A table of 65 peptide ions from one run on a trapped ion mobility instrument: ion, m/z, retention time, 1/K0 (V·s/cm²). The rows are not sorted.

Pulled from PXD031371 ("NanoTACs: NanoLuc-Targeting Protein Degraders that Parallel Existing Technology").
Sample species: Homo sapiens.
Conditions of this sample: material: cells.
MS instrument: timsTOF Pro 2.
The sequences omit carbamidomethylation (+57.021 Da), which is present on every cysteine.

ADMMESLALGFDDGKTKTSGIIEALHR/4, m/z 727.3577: 86.3 min, 1/K0 0.962
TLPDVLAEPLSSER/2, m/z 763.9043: 88.0 min, 1/K0 1.000
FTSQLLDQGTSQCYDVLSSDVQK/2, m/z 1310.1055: 91.6 min, 1/K0 1.273
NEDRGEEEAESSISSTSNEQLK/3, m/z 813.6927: 53.5 min, 1/K0 1.006
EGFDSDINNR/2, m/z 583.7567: 44.9 min, 1/K0 0.861
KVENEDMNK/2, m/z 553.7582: 11.2 min, 1/K0 0.824
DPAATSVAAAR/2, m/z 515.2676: 37.8 min, 1/K0 0.820
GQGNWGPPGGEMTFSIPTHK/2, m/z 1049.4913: 84.4 min, 1/K0 1.151
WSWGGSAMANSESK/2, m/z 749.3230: 66.8 min, 1/K0 0.964
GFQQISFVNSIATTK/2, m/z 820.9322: 89.3 min, 1/K0 1.013
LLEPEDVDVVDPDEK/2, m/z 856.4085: 82.0 min, 1/K0 1.046
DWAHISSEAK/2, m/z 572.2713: 47.4 min, 1/K0 0.875
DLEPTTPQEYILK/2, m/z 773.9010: 84.9 min, 1/K0 1.053
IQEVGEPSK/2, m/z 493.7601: 34.3 min, 1/K0 0.794
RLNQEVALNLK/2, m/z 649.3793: 52.4 min, 1/K0 0.953
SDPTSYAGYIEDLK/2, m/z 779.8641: 88.8 min, 1/K0 0.974
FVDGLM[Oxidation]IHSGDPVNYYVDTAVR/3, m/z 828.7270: 92.9 min, 1/K0 0.926
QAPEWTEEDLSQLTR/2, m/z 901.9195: 88.7 min, 1/K0 1.072
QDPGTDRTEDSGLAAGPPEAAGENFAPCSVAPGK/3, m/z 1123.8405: 76.9 min, 1/K0 1.037
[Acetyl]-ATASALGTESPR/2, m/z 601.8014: 64.4 min, 1/K0 0.891
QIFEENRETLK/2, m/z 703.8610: 46.3 min, 1/K0 0.956
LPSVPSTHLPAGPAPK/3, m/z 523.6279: 64.0 min, 1/K0 0.798
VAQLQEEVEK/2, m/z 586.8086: 43.8 min, 1/K0 0.906
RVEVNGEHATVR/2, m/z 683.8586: 13.1 min, 1/K0 0.927
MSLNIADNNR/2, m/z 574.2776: 53.5 min, 1/K0 0.862
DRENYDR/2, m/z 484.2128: 11.2 min, 1/K0 0.771
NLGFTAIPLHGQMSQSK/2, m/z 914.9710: 75.2 min, 1/K0 1.129
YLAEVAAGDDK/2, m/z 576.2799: 46.3 min, 1/K0 0.860
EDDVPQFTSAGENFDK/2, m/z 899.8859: 75.8 min, 1/K0 1.065
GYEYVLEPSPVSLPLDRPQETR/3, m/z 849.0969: 92.9 min, 1/K0 0.920
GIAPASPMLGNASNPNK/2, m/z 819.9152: 60.2 min, 1/K0 1.027
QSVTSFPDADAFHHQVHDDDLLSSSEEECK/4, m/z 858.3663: 79.6 min, 1/K0 0.964
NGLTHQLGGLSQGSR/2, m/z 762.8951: 46.8 min, 1/K0 0.985
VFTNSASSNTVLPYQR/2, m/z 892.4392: 66.9 min, 1/K0 1.051
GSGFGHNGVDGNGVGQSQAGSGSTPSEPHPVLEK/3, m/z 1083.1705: 55.6 min, 1/K0 1.024
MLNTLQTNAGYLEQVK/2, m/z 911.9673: 82.3 min, 1/K0 1.126
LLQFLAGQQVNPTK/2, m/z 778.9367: 82.2 min, 1/K0 1.013
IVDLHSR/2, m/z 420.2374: 14.8 min, 1/K0 0.778
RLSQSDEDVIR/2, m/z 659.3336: 39.2 min, 1/K0 0.929
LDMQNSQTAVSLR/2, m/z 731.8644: 60.6 min, 1/K0 0.953
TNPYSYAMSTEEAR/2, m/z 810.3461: 63.6 min, 1/K0 1.008
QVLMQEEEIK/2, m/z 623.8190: 55.9 min, 1/K0 0.919
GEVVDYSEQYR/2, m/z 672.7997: 53.1 min, 1/K0 0.929
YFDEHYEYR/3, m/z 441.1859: 50.5 min, 1/K0 0.739
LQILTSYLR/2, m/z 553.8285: 85.0 min, 1/K0 0.888
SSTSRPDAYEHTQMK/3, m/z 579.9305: 33.4 min, 1/K0 0.818
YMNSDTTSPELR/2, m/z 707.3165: 48.1 min, 1/K0 0.926
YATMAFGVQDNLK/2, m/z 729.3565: 76.0 min, 1/K0 0.992
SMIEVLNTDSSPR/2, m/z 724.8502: 70.8 min, 1/K0 0.986
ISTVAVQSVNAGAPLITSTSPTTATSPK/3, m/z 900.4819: 85.1 min, 1/K0 1.133
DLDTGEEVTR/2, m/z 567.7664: 44.1 min, 1/K0 0.855
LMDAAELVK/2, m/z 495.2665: 65.9 min, 1/K0 0.813
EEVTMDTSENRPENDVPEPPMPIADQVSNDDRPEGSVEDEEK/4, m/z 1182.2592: 84.0 min, 1/K0 0.959
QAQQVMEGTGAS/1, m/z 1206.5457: 40.7 min, 1/K0 1.521
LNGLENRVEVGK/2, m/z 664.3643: 46.1 min, 1/K0 0.942
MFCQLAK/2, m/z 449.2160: 45.8 min, 1/K0 0.799
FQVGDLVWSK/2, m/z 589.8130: 90.4 min, 1/K0 0.879
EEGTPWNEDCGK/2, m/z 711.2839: 46.3 min, 1/K0 0.908
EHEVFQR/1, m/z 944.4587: 13.8 min, 1/K0 1.319
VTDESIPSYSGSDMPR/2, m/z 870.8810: 66.0 min, 1/K0 1.016
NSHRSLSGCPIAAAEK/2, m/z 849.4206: 64.8 min, 1/K0 1.043
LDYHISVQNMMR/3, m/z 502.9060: 77.3 min, 1/K0 0.771
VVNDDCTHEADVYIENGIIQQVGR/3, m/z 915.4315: 89.2 min, 1/K0 0.991
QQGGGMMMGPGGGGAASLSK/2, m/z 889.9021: 59.1 min, 1/K0 1.049
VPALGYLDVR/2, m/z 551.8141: 80.2 min, 1/K0 0.877